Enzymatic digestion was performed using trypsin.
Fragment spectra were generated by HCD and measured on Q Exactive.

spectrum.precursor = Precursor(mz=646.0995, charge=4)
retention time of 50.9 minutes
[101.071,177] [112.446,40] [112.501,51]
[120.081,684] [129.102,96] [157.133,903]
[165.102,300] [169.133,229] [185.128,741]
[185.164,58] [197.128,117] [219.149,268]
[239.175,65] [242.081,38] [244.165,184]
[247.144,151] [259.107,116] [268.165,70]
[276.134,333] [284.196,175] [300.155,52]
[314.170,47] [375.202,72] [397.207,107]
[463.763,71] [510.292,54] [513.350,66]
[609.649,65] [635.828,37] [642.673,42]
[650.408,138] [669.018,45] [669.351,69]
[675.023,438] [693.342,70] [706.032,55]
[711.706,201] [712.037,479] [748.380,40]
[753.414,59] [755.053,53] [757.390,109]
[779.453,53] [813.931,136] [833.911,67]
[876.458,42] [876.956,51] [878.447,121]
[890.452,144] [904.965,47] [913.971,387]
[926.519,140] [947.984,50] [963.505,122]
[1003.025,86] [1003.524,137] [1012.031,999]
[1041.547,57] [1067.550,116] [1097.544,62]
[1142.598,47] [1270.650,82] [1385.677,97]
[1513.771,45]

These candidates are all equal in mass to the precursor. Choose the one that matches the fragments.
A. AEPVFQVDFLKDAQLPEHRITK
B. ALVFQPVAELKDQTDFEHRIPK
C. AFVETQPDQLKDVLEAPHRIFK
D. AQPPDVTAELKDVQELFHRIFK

B, peptide ALVFQPVAELKDQTDFEHRIPK.

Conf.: secure, 99%
Fragment ions: 1012.031: y17(2+), 157.133: a2, 185.128: b2, 120.081: F immonium, 675.023: y17(3+), 913.971: y15(2+), 276.134: int(FQ), 219.149: int(VF-CO), 169.133: int(PV-CO), 244.165: y2, 101.071: Q immonium, 284.196: b3, 247.144: int(VF), 926.519: y7, 650.408: y5, 1003.524: y17-NH3(2+), 813.931: y13(2+), 963.505: y16(2+), 878.447: y14(2+), 197.128: int(PV), 1067.550: y18-NH3(2+), 757.390: y12(2+), 397.207: int(PVAE), 1385.677: y11, 129.102: y1-H2O, 1003.025: y17-H2O(2+), 1270.650: y10, 375.202: int(VFQ), 463.763: y7(2+), 693.342: y11(2+), 268.165: int(PVA), 513.350: y4, 609.649: y15(3+), 1041.547: y8, 510.292: int(PVAEL), 779.453: y6, 300.155: int(VAE), 1142.598: y9, 904.965: y15-H2O(2+), 314.170: int(AEL), 1513.771: y12, 642.673: y16(3+), 748.380: y12-H2O(2+), 635.828: y10(2+)